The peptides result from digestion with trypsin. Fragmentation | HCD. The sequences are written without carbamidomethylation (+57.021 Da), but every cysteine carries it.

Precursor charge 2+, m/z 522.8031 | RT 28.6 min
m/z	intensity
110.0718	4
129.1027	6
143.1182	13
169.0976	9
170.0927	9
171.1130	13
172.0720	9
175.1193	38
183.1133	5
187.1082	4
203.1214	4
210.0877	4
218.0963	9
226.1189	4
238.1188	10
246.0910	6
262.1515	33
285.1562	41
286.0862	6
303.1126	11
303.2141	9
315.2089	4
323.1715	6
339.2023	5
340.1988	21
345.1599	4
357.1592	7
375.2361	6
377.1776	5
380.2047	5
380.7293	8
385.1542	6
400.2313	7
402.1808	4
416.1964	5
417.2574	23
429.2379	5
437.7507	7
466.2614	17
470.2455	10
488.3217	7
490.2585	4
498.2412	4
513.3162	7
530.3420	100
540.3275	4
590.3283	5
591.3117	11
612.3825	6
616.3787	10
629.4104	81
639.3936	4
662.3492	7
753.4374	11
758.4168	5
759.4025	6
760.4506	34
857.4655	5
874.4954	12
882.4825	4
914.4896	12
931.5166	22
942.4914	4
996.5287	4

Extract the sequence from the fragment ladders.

Given a precursor m/z of 522.8031 and a charge of 2+, the neutral mass equals 1043.592 Da.

Reading from the C-terminal end, the y series starts at water plus a proton (19.018):
y1 175.1193: +156.1015 = R
y2 303.2141: +128.0948 = K
y3 417.2574: +114.0433 = N
y4 530.3420: +113.0846 = L/I
y5 629.4104: +99.0684 = V
y6 760.4506: +131.0402 = M
y7 874.4954: +114.0448 = N
y8 931.5166: +57.0212 = G
From the final y ion to the full peptide (MH+): 113.08 = L/I

b series read N-terminus first; origin at a proton (1.007):
b2 171.1130: +170.1057 = a gap, perhaps A + V, or G + L/I
b3 285.1562: +114.0432 = N
b4 416.1964: +131.0402 = M

LGNMVLNKR matches; calculated mass 1043.591 Da. The mass differences alone cannot distinguish L from I.

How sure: high
Ions assigned: a2 at 143.1182 | b2 at 171.1130 | GN internal at 172.0720 | y1 at 175.1193 | NM-CO internal at 218.0963 | NM internal at 246.0910 | b3 at 285.1562 | GNM internal at 303.1126 | y2 at 303.2141 | y5++ at 315.2089 | NMV internal at 345.1599 | y6++ at 380.7293 | y3-NH3 at 400.2313 | GNMV internal at 402.1808 | b4 at 416.1964 | y3 at 417.2574 | y7-NH3++ at 429.2379 | y7++ at 437.7507 | y8++ at 466.2614 | b5-NH3 at 498.2412 | y4-NH3 at 513.3162 | y4 at 530.3420 | y5-NH3 at 612.3825 | y5 at 629.4104 | y6 at 760.4506 | y7-NH3 at 857.4655 | y7 at 874.4954 | y8-NH3 at 914.4896 | y8 at 931.5166